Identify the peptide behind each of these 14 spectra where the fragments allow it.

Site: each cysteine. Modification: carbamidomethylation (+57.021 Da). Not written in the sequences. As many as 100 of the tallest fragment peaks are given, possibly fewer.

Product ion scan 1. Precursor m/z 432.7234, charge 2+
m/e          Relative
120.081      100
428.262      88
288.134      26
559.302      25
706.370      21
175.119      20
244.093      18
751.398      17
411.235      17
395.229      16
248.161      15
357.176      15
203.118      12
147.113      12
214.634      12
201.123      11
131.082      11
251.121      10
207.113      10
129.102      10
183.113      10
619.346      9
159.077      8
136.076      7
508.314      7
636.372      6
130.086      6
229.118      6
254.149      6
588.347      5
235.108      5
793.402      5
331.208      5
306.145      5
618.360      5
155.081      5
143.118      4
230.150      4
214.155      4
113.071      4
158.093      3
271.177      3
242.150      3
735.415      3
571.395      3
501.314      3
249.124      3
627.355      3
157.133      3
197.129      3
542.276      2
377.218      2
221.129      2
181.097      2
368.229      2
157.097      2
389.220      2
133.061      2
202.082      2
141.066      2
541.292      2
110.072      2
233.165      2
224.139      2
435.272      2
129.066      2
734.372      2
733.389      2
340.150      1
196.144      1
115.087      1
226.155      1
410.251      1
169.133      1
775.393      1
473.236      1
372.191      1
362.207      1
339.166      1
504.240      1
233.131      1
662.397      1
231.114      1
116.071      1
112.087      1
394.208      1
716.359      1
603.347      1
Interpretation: ASFMPGVR
ID confidence: very likely
Mods: none
Molecular formula: C38H61N11O10S
Assigned peaks: 112.087 is immonium R-NH3, 120.081 is immonium F, 129.102 is int GV-CO, 131.082 is a_2, 141.066 is b_2-H2O, 155.081 is int PG, 157.097 is int GV, 158.093 is y_1-NH3, 159.077 is b_2, 175.119 is y_1, 207.113 is int SF-CO, 214.634 is y_4 2+, 235.108 is int SF, 254.149 is int PGV, 288.134 is b_3-H2O, 306.145 is b_3, 331.208 is y_3, 410.251 is y_4-H2O, 411.235 is y_4-NH3, 428.262 is y_4, 542.276 is y_5-NH3, 559.302 is y_5, 706.370 is y_6, 775.393 is y_7-H2O, 793.402 is y_7

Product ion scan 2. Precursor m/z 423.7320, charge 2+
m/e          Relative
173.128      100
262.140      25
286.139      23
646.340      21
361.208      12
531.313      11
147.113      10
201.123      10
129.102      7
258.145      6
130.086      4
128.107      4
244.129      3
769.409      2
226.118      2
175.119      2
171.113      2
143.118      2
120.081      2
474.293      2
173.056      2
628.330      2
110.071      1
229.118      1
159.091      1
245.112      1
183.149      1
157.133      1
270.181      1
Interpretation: SLDGLVDK
ID confidence: near certain
Mods: none
Molecular formula: C36H63N9O14
Assigned peaks: 129.102 is y_1-H2O, 130.086 is y_1-NH3, 143.118 is int GL-CO, 147.113 is y_1, 171.113 is int GL, 173.056 is int DG, 173.128 is a_2, 201.123 is b_2, 229.118 is int LD, 244.129 is y_2-H2O, 245.112 is y_2-NH3, 262.140 is y_2, 270.181 is int GLV, 286.139 is int LDG, 361.208 is y_3, 474.293 is y_4, 531.313 is y_5, 628.330 is y_6-H2O, 646.340 is y_6

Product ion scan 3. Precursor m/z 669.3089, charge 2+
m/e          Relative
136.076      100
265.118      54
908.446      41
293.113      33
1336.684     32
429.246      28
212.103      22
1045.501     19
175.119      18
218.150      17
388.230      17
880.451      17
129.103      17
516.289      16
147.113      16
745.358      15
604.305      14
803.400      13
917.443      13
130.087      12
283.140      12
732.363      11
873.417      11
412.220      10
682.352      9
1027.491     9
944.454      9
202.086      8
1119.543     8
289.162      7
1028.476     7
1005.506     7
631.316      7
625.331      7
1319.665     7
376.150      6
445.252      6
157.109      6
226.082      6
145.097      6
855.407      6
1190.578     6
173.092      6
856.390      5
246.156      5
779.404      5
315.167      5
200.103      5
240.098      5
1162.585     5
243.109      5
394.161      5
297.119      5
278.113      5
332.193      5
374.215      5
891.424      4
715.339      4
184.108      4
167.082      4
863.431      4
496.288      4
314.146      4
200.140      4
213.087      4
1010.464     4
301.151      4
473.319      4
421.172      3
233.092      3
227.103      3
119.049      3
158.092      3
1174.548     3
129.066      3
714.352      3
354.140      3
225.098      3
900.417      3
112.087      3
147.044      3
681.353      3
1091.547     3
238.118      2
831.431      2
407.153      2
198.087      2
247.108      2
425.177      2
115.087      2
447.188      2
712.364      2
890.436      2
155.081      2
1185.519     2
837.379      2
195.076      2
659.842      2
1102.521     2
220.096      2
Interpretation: YETAQNDAAQAR
ID confidence: near certain
Mods: none
Molecular formula: C54H84N18O22
Assigned peaks: 112.087 is immonium R-NH3, 136.076 is immonium Y, 157.109 is y_1-H2O, 158.092 is y_1-NH3, 175.119 is y_1, 246.156 is y_2, 265.118 is a_2, 283.140 is int TAQ-H2O, 293.113 is b_2, 301.151 is int TAQ, 314.146 is int AQN, 374.215 is y_3, 376.150 is b_3-H2O, 394.161 is b_3, 445.252 is y_4, 447.188 is b_4-H2O, 516.289 is y_5, 631.316 is y_6, 745.358 is y_7, 855.407 is y_8-H2O, 856.390 is y_8-NH3, 873.417 is y_8, 944.454 is y_9, 1027.491 is y_10-H2O, 1028.476 is y_10-NH3, 1045.501 is y_10, 1174.548 is y_11

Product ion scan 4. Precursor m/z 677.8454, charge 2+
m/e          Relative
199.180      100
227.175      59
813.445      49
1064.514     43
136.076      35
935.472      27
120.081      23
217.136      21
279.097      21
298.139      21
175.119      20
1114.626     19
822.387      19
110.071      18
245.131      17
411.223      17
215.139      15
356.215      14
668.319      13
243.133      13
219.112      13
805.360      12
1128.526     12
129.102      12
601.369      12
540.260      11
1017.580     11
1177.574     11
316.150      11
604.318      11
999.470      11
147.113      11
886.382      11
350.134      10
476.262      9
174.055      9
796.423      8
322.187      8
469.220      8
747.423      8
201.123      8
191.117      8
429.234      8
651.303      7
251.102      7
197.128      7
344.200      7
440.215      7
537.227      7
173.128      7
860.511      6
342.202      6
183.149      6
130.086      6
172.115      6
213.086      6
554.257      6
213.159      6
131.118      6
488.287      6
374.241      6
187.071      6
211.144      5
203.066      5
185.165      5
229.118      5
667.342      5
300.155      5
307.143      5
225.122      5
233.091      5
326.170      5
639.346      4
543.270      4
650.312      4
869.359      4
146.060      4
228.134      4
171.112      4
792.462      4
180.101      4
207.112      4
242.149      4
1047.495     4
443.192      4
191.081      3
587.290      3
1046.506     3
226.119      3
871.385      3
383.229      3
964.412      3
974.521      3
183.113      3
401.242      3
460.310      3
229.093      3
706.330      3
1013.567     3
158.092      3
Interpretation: none found

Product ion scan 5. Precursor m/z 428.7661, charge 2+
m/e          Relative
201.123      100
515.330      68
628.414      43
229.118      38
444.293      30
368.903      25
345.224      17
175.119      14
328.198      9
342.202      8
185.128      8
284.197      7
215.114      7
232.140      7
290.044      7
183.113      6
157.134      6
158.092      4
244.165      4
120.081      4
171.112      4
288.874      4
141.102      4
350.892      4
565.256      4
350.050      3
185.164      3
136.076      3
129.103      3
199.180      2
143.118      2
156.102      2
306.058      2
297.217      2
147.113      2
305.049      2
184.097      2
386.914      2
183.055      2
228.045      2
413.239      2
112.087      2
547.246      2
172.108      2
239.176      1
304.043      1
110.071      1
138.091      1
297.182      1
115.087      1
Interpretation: DLLAVIGR
ID confidence: very likely
Mods: none
Molecular formula: C38H69N11O11
Assigned peaks: 112.087 is immonium R-NH3, 143.118 is int AV-CO, 157.134 is int LA-CO, 158.092 is y_1-NH3, 171.112 is int AV, 175.119 is y_1, 185.128 is int LA, 201.123 is a_2, 215.114 is y_2-NH3, 229.118 is b_2, 232.140 is y_2, 284.197 is int LAV, 328.198 is y_3-NH3, 342.202 is b_3, 345.224 is y_3, 413.239 is b_4, 444.293 is y_4, 515.330 is y_5, 628.414 is y_6

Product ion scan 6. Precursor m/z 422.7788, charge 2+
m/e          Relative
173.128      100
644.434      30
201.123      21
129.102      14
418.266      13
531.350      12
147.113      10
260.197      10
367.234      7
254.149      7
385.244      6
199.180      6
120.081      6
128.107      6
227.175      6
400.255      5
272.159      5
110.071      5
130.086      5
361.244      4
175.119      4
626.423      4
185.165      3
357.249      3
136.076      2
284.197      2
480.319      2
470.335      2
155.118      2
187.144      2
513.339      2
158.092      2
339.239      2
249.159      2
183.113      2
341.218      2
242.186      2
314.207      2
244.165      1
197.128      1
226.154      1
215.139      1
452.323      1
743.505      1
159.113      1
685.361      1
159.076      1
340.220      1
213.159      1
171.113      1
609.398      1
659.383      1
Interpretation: TVLLGTLK
ID confidence: near certain
Mods: none
Molecular formula: C39H73N9O11
Assigned peaks: 129.102 is y_1-H2O, 130.086 is y_1-NH3, 147.113 is y_1, 159.076 is int GT, 171.113 is int LG, 173.128 is a_2, 183.113 is b_2-H2O, 185.165 is int VL-CO, 187.144 is int TL-CO, 197.128 is int TL-H2O, 199.180 is int LL-CO, 201.123 is b_2, 213.159 is int VL, 215.139 is int TL, 227.175 is int LL, 242.186 is y_2-H2O, 254.149 is int LGT-H2O, 260.197 is y_2, 272.159 is int LGT, 284.197 is int LLG, 314.207 is b_3, 361.244 is y_3, 385.244 is int LLGT, 400.255 is y_4-H2O, 418.266 is y_4, 513.339 is y_5-H2O, 531.350 is y_5, 626.423 is y_6-H2O, 644.434 is y_6, 743.505 is y_7

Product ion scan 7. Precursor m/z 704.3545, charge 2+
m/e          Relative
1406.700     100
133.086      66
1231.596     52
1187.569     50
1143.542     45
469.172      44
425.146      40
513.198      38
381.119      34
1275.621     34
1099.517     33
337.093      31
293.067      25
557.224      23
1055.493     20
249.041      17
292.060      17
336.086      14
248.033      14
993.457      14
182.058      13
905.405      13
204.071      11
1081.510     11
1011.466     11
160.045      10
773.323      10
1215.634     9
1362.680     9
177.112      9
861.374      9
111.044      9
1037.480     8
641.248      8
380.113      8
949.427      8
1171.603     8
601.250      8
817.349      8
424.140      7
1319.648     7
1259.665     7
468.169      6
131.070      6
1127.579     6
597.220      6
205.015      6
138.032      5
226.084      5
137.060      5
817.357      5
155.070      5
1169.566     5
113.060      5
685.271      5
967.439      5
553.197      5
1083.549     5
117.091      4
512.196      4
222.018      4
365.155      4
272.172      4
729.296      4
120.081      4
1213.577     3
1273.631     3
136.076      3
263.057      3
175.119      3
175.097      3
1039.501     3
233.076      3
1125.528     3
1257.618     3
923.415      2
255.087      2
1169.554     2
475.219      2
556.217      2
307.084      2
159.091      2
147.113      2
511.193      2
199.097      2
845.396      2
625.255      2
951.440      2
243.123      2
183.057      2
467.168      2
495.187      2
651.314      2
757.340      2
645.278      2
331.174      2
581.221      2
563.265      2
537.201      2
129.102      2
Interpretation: no peptide assigned

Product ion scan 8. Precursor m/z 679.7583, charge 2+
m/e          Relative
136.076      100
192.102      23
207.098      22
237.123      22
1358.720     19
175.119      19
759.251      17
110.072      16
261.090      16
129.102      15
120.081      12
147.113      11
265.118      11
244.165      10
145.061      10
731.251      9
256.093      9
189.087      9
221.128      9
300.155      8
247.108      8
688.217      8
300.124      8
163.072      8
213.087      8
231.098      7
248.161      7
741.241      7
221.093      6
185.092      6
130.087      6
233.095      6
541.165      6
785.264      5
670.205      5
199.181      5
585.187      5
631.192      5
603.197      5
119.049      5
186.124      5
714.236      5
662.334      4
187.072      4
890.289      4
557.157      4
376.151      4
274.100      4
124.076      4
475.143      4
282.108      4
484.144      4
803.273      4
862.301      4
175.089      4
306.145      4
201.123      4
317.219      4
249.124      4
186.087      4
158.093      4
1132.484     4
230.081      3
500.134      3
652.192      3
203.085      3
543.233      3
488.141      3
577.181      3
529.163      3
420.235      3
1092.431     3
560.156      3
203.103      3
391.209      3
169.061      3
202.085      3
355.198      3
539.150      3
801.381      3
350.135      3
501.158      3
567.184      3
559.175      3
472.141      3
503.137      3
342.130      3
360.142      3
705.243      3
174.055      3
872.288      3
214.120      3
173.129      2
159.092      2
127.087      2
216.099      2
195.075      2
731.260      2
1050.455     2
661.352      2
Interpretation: unknown

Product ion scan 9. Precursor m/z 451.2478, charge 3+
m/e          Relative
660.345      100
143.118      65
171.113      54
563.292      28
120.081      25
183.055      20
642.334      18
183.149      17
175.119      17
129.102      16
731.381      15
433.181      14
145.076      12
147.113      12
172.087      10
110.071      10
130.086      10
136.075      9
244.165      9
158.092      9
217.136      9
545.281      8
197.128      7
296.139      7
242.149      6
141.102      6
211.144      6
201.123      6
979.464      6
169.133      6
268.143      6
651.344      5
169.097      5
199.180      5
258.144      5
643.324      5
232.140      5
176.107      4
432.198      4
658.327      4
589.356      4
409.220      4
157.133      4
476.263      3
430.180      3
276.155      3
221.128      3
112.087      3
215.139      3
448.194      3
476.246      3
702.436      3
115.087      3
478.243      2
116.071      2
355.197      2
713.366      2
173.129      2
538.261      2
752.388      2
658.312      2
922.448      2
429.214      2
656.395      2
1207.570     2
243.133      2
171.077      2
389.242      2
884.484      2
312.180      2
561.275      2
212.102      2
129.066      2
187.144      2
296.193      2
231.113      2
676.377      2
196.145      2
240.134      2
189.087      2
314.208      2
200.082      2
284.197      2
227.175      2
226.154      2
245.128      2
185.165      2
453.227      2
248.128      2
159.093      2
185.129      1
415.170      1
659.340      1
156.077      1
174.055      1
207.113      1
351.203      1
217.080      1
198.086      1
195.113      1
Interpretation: unknown

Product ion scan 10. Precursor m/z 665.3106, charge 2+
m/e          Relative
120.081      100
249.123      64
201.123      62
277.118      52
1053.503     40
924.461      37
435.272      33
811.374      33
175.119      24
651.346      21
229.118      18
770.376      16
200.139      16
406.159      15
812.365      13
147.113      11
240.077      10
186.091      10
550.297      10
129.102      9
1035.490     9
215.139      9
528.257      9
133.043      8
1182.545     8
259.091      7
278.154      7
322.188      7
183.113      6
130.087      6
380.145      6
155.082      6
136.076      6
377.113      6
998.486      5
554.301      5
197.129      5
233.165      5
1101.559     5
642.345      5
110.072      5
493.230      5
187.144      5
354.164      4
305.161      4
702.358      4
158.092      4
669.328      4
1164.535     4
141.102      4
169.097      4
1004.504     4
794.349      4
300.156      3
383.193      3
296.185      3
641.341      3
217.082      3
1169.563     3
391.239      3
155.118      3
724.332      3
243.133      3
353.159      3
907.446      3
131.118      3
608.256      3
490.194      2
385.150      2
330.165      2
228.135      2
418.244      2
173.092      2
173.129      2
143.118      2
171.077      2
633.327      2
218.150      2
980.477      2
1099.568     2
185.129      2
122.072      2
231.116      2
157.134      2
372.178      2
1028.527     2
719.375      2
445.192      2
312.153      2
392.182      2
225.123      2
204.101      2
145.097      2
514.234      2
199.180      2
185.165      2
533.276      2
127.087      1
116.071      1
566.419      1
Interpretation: FEELCTDLFR
ID confidence: near certain
Mods: only the fixed ones
Molecular formula: C59H88N14O19S
Assigned peaks: 120.081 is immonium F, 133.043 is immonium C(cam), 158.092 is y_1-NH3, 175.119 is y_1, 201.123 is int DL-CO, 215.139 is int EL-CO, 217.082 is int TD, 225.123 is int EL-H2O, 229.118 is int DL, 243.133 is int EL, 249.123 is a_2, 259.091 is int EE, 277.118 is b_2, 305.161 is y_2-NH3, 312.153 is int TDL-H2O, 322.188 is y_2, 330.165 is int TDL, 354.164 is int EEL-H2O, 372.178 is int EEL, 377.113 is int CTD, 406.159 is b_3, 418.244 is y_3-NH3, 435.272 is y_3, 490.194 is int LCTD, 533.276 is y_4-NH3, 550.297 is y_4, 651.346 is y_5, 794.349 is y_6-NH3, 811.374 is y_6, 924.461 is y_7, 1035.490 is y_8-H2O, 1053.503 is y_8, 1164.535 is y_9-H2O, 1182.545 is y_9

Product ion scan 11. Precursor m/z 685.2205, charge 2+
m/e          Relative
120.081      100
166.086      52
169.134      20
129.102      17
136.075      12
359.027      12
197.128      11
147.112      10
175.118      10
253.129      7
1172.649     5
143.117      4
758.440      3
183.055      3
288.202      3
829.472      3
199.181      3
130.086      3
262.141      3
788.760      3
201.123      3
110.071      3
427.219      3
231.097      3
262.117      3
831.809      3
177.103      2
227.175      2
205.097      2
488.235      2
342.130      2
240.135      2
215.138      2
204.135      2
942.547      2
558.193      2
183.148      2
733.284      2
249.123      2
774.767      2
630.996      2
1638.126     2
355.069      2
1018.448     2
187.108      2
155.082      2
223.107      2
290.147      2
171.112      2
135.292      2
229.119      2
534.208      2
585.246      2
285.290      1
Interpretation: unidentified

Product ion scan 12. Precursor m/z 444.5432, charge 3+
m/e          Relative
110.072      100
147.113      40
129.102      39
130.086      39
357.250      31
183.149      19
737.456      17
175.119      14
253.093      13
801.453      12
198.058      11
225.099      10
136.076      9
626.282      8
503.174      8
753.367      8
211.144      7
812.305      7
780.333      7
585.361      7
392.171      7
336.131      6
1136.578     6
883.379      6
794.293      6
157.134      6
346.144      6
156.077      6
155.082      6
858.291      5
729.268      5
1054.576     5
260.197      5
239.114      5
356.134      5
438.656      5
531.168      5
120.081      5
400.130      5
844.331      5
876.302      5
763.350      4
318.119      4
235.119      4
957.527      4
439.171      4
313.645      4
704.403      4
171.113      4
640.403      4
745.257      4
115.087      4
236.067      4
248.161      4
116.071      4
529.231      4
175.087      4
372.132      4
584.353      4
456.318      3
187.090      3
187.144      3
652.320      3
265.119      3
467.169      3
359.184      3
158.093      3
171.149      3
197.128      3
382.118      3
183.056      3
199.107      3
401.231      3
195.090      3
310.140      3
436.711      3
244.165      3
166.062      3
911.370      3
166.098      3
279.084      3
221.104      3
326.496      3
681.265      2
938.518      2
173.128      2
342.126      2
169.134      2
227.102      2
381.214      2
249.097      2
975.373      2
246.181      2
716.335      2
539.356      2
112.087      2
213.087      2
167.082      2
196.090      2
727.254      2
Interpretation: M[Oxidation]MDHPTM[Oxidation]VPIK
ID confidence: likely
Not ruled out: MM[Oxidation]DHPTM[Oxidation]VPIK - long shot
Same sequence; the site is what is uncertain.
Assigned peaks, taking the likeliest candidate: 110.072 is immonium H, 129.102 is y_1-H2O, 130.086 is y_1-NH3, 147.113 is y_1, 260.197 is y_2, 279.084 is b_2, 346.144 is int PTM[Oxidation], 356.134 is b_6-H2O 2+, 357.250 is y_3, 401.231 is y_7 2+, 438.656 is b_7 2+, 456.318 is y_4, 467.169 is b_4-CH4SO, 503.174 is a_4, 531.168 is b_4, 539.356 is y_5-CH4SO, 640.403 is y_6-CH4SO, 704.403 is y_6, 729.268 is b_6, 737.456 is y_7-CH4SO, 801.453 is y_7, 812.305 is b_7-CH4SO, 858.291 is b_7-H2O, 876.302 is b_7, 911.370 is b_8-CH4SO, 938.518 is y_8, 975.373 is b_8

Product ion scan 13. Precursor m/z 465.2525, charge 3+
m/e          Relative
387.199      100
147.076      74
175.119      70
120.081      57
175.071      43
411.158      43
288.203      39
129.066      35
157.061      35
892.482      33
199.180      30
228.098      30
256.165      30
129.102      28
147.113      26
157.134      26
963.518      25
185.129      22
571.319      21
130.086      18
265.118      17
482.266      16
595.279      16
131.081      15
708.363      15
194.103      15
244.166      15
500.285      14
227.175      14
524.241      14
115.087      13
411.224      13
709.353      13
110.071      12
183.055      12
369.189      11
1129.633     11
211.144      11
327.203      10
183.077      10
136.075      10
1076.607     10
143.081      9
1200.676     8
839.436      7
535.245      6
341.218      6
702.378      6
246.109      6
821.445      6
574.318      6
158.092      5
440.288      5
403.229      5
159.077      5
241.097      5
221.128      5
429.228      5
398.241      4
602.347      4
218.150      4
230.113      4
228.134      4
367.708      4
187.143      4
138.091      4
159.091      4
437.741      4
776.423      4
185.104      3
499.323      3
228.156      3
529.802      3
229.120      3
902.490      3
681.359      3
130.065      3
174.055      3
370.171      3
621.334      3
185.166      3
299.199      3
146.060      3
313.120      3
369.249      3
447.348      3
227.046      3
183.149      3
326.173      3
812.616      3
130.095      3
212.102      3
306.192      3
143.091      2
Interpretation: AAPFLAM[Oxidation]MTLRR
ID confidence: toss-up
Not ruled out: AAPFLAMM[Oxidation]TLRR - toss-up
Same sequence; the site is what is uncertain.
Assigned peaks, taking the likeliest candidate: 115.087 is a_2, 120.081 is immonium F, 143.081 is b_2, 158.092 is y_1-NH3, 175.119 is y_1, 369.189 is b_4-H2O, 387.199 is b_4, 500.285 is b_5, 571.319 is b_6

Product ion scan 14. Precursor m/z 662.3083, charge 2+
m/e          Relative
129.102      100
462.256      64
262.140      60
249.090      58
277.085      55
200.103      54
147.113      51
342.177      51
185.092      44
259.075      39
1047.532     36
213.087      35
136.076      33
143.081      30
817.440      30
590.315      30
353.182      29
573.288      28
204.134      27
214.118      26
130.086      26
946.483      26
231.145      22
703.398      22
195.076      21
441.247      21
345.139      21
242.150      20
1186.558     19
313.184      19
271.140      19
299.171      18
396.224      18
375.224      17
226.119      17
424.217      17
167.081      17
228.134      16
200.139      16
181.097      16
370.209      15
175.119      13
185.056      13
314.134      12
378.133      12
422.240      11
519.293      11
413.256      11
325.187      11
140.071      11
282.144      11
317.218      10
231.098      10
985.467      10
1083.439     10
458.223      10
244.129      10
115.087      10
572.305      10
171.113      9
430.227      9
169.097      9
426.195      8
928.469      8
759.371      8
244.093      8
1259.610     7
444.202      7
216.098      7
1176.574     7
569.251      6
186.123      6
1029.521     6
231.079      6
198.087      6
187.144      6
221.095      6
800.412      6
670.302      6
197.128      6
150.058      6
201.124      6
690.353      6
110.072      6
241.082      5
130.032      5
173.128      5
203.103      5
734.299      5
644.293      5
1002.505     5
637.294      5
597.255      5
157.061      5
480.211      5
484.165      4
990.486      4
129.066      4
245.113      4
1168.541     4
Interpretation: M[Oxidation]ETENIQSLDK
ID confidence: near certain
Mods: oxidation on M1
Molecular formula: C53H90N14O23S
Assigned peaks: 129.102 is y_1-H2O, 130.086 is y_1-NH3, 147.113 is y_1, 213.087 is b_2-CH4SO, 244.129 is y_2-H2O, 245.113 is y_2-NH3, 249.090 is a_2, 259.075 is b_2-H2O, 262.140 is y_2, 277.085 is b_2, 314.134 is b_3-CH4SO, 345.139 is int TEN, 375.224 is y_3, 378.133 is b_3, 458.223 is int TENI, 462.256 is y_4, 572.305 is y_5-H2O, 573.288 is y_5-NH3, 590.315 is y_5, 670.302 is b_6-CH4SO, 703.398 is y_6, 734.299 is b_6, 800.412 is y_7-NH3, 817.440 is y_7, 928.469 is y_8-H2O, 946.483 is y_8, 1029.521 is y_9-H2O, 1047.532 is y_9, 1176.574 is y_10

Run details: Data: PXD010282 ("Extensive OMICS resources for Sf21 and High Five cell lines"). The study covers Spodoptera frugiperda and Trichoplusia ni. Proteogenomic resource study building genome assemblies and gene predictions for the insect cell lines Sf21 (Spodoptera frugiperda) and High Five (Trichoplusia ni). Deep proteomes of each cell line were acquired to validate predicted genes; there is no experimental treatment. The peptides result from digestion with trypsin. Peaks come from MaxQuant's processed lists, in which most multiply charged fragments are given as 1+.